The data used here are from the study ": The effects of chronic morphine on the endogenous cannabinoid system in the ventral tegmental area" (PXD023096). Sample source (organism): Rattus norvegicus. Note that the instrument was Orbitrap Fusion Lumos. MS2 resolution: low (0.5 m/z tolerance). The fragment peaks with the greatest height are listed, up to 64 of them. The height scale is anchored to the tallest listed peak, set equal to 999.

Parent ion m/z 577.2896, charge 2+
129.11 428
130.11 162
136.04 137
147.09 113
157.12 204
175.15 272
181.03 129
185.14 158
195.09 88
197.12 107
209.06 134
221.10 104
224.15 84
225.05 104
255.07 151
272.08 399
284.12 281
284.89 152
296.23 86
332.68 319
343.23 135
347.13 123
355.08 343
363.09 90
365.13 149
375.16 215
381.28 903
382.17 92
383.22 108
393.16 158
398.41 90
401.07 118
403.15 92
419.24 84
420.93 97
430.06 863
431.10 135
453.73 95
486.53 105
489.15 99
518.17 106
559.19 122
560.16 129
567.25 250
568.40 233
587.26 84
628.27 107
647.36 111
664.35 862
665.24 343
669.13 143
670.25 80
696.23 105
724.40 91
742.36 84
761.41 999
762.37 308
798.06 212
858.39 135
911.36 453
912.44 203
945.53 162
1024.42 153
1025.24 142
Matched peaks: y1-H2O (157.12), y1 (175.15), a2 (181.03), b2 (209.06), y2 (272.08), y5++ (284.12), b3 (296.23), y6++ (332.68), y3 (343.23), a4 (365.13), b4-H2O (375.16), y7++ (381.28), b4 (393.16), y8++ or y4 (430.06), y5 (567.25), b6 (587.26), y6-NH3 (647.36), y6 (664.35), y6 13C (665.24), b7 (724.40), y7 (761.41), y7 13C (762.37), y8 (858.39), y9 (945.53)
Candidate: (-nh3)-QPSPPPHSAPR [firm, 99%]
Elemental formula: C51H76N16O15
Protein: Protein disulfide isomerase Creld1 (Creld1, Q4V7F2)
Observed mass: 1152.565 Da